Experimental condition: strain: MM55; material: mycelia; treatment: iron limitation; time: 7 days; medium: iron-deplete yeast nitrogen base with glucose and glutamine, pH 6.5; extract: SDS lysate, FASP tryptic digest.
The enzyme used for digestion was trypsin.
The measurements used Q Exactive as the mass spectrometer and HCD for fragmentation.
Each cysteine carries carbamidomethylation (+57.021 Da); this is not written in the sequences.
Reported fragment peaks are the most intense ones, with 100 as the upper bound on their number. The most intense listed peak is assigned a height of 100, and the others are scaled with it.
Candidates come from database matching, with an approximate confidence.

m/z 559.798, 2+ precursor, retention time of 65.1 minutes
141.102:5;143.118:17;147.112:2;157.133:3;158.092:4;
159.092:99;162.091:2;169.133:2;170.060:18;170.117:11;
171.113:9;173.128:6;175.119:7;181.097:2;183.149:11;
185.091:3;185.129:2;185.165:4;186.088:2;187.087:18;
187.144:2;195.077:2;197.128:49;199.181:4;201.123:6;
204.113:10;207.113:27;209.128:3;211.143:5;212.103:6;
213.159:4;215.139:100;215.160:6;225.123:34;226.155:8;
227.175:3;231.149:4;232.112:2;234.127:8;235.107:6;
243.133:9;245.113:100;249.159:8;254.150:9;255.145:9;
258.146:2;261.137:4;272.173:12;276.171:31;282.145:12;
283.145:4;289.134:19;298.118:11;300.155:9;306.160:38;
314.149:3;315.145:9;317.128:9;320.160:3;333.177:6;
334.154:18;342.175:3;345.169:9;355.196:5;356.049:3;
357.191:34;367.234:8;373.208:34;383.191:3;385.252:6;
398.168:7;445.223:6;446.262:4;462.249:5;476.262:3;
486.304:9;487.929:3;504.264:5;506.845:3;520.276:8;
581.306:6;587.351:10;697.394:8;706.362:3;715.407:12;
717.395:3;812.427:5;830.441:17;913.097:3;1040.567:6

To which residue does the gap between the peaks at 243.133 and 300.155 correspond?
Gap: 57.022 | Match: glycine (G) | Residue mass: 57.021

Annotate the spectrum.
a2+ at 215.14, y2+ at 245.11, imm(W) at 159.09, WF-CO internal at 306.16, b2-H2O+ at 225.12, GLW internal at 357.19, y3+ at 373.21, FK internal at 276.17, WF internal at 334.15, IG-CO internal at 143.12, b3-H2O+ at 282.15, b3+ at 300.16, b2+ at 243.13, y5-NH3++ at 345.17, IG internal at 171.11, y4+ at 520.28, KP internal at 226.16, b5-H2O+ at 581.31, WFK internal at 462.25, y3-H2O+ at 355.20, y5+ at 706.36

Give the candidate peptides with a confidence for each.
- EIGLWFKPE, 0.99

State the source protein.
Nucleoside diphosphate kinase (MMYC01_204891, A0A175VZ89), residues 129 to 137.

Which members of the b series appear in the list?
b2 and b3.